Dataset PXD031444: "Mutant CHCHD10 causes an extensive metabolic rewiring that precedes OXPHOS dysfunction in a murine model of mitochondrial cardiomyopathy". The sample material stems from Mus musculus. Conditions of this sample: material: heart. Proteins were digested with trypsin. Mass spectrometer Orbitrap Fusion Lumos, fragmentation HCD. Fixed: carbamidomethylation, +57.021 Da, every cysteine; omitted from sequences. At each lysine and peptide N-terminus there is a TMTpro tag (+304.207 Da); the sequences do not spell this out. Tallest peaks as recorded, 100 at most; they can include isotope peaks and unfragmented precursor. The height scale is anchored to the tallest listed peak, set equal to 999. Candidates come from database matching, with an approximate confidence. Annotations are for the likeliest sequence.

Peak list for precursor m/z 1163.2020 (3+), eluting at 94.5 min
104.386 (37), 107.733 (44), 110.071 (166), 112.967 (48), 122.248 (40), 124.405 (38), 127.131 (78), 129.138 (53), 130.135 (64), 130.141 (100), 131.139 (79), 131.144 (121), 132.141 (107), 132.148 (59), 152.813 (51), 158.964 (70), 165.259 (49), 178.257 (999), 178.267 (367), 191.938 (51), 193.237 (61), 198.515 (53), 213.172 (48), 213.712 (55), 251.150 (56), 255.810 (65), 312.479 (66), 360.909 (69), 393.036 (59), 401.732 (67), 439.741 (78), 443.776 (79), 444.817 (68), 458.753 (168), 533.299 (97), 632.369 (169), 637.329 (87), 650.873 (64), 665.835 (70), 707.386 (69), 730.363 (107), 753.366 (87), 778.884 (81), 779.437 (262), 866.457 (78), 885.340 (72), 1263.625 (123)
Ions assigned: 779.44 b_4 | 632.37 b_3 | 458.75 b_5²⁺ | 110.07 Imm-H | 1263.63 y_10 | 131.14 reporter | 132.14 reporter | 730.36 b_10²⁺ | 130.14 reporter | 533.30 b_2 | 753.37 y_6 | 637.33 b_8²⁺ | 778.88 b_11²⁺ | 131.14 reporter | 866.46 y_7 | 127.13 reporter | 665.84 b_9²⁺ | 130.14 reporter | 132.15 reporter | 129.14 reporter
Leading candidate: NNVFHLEDGEPYCETDYYALFGTICR
Assignment confidence: probable
Formula: C149[13C]7H224N36[15N]2O49S2
Mass error: +0.6 ppm
Share of listed intensity explained: 43%
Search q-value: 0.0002
Species: Mus musculus
Observed mass: 3486.584 Da
Order not shown by the fragments: N1-N2, L6-D8, Y12-D16, Y17-A19, F21-R26